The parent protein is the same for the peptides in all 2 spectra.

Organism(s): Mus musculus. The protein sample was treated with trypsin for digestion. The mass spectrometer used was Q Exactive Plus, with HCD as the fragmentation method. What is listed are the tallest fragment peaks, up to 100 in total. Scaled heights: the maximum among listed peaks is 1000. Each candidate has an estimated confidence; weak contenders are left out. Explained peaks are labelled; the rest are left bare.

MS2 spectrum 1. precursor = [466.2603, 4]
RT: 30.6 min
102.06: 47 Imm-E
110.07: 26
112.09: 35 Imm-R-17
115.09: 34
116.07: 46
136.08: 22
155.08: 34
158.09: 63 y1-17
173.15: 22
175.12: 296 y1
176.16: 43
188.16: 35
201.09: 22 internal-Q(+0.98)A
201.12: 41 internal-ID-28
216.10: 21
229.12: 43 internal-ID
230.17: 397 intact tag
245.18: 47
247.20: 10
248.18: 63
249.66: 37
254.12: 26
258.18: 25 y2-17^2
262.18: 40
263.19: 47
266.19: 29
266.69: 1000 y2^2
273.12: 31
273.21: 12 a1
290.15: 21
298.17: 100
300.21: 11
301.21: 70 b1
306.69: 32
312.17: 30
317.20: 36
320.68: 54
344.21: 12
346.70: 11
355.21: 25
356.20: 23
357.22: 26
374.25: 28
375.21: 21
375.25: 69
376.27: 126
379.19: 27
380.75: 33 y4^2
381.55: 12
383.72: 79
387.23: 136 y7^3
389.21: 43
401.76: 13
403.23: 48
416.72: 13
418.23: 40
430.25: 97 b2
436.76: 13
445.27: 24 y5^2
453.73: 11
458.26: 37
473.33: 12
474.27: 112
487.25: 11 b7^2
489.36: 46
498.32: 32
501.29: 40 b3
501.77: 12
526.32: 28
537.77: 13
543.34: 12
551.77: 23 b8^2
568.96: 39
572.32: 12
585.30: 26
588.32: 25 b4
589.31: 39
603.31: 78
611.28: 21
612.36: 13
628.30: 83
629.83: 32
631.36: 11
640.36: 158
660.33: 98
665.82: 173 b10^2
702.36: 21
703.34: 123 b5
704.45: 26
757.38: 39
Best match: (+229.16)-AQ(+0.98)ASDNREIDK(+229.16)R (90%)

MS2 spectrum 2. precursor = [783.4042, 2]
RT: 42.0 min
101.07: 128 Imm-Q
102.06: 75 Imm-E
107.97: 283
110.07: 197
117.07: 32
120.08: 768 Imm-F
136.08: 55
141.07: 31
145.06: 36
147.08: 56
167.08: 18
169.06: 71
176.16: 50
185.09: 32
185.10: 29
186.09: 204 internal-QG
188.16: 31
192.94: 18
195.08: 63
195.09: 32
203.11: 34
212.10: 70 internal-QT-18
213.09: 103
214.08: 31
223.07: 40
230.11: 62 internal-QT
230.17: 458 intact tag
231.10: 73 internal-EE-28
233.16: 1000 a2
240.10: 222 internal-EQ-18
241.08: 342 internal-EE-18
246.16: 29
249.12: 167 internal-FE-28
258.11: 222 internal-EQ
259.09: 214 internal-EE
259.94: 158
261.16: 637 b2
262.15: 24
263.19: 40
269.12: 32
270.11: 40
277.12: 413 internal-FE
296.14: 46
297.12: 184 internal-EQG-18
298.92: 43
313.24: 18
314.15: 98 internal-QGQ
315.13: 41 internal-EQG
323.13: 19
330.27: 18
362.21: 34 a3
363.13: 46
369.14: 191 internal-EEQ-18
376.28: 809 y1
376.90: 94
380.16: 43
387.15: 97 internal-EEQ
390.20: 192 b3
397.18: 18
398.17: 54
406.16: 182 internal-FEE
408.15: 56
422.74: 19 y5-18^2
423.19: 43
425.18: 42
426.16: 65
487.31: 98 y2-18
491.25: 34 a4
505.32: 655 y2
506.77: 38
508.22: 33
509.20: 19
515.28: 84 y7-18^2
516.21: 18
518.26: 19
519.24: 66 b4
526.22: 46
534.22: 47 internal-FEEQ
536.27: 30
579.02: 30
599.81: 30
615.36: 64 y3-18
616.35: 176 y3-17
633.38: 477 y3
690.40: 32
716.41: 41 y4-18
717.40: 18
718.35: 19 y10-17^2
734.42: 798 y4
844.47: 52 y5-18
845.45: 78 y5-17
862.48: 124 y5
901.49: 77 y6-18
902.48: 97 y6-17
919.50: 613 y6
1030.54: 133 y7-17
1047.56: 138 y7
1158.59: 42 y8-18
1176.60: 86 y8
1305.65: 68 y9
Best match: IFEEQGQTQEK(+229.16) (99%)

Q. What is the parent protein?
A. Phosphatidylinositol 3-kinase regulatory subunit beta (Pik3r2, O08908).

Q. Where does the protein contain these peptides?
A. IFEEQGQTQEK (484-494), AQASDNREIDKR (542-553).

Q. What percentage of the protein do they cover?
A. 3%, that is 23 of 722 residues.